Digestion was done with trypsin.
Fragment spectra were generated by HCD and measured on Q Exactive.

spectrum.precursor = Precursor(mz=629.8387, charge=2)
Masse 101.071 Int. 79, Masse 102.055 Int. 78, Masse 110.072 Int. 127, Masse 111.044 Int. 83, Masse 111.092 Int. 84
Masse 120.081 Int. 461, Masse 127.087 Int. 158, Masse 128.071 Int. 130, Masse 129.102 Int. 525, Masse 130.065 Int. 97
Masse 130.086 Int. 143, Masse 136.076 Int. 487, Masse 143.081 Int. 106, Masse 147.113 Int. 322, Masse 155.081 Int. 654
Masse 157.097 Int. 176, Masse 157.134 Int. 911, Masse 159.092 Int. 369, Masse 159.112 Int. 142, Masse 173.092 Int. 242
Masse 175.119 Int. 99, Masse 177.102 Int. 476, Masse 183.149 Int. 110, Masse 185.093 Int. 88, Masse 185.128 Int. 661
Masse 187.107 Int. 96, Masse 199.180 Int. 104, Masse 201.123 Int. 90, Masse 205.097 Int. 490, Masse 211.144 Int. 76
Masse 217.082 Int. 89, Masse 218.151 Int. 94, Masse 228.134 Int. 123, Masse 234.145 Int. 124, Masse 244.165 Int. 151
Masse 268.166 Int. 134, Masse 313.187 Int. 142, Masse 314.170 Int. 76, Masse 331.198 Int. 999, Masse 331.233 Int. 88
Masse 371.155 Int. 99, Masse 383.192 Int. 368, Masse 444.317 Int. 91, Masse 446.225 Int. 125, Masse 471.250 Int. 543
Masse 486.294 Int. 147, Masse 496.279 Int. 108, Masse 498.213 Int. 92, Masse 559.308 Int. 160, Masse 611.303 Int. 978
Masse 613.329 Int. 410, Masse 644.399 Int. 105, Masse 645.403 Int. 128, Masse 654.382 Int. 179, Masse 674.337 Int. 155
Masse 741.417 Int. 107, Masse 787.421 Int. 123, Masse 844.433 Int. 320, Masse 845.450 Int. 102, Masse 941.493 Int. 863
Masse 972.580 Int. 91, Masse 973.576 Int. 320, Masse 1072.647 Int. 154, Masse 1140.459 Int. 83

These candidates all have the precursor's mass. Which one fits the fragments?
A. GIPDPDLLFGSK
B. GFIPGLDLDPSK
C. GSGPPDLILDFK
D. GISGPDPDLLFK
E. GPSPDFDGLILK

The answer is B.

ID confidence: secure, 99%
Explained peaks: y1 147.113, y2 234.145, y3 331.198, y4 446.225, y5 559.308, y6 674.337, y7 787.421, y8 844.433, y9 941.493, y9 2+ 471.250, b2 205.097, y1-H2O 129.102, y1-NH3 130.086, y3-H2O 313.187, y3-NH3 314.170, a2 177.102, int(IPG) 268.166, int(PGLD) 383.192, int(PGLDL) 496.279, int(PGLDLD) 611.303, Imm-F 120.081